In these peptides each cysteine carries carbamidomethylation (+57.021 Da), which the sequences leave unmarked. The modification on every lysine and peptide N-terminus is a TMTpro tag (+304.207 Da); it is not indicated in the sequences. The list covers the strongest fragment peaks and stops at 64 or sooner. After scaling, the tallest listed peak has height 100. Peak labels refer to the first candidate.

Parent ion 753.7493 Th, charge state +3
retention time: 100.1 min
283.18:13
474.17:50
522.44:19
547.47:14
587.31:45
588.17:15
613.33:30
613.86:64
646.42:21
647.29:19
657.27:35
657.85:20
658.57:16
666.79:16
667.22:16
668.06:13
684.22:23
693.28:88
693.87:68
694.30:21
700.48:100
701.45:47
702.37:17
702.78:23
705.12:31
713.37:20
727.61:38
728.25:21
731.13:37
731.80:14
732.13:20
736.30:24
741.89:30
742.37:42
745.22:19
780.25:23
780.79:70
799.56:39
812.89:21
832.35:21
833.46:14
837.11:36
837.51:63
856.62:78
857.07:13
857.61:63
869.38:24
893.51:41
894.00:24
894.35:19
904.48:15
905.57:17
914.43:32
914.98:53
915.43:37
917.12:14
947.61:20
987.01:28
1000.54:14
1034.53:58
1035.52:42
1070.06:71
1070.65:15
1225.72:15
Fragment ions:
474.17 y4
587.31 y5
700.48 y6
799.56 y7
856.62 y8
1225.72 y12
613.33 y12++
657.27 y13++
857.07 y16++
547.47 b2
646.42 b3
832.35 b4
947.61 b5
1034.53 b6
666.79 b9++
731.13 b11++
780.79 b12++
837.11 b13++
893.51 b14++
987.01 b16++
657.85 b9-H2O++
588.17 y5 isotope
701.45 y6 isotope
833.46 b4 isotope
1035.52 b6 isotope
Candidates, best first:
1. LEVWDSPNSAGVIIDALR - 99%
Mods: only the fixed ones
Monoisotopic mass: 2258.2231 Da
Matched intensity: 44%
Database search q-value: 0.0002

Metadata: Origin (species): Streptomyces formicae. Proteins were subjected to digestion with trypsin. These are CID spectra acquired on Orbitrap Eclipse. Fragments were measured at unit resolution, so match them within 0.5 m/z.